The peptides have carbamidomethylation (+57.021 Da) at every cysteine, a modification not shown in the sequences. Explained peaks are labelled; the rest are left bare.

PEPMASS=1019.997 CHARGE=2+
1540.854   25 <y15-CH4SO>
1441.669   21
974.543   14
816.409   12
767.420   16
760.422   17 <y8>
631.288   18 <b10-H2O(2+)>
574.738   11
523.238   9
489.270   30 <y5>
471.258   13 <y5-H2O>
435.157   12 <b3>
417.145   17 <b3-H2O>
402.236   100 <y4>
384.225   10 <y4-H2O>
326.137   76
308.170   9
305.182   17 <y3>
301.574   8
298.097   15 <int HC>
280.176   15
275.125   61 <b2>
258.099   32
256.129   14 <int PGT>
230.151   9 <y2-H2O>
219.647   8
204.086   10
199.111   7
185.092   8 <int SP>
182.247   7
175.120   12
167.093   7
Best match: HHCPM[Oxidation]CLITLGTLSPGTK 90%
Formula: C86H143N25O26S3 | Explained intensity: 57% | Neutral mass: 2037.979 Da | Residues the ladder does not order: P4-L10, G11-L13, G16-K18

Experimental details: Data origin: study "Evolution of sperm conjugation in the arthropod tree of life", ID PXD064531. Experimental condition: organism: Cuerna striata; material: spermatostyles (pooled from several males); extract: SDS-PAGE gel slice, in-gel tryptic digest; fraction: gel slice 2. For digestion, trypsin was used. Acquired on Orbitrap Fusion Lumos.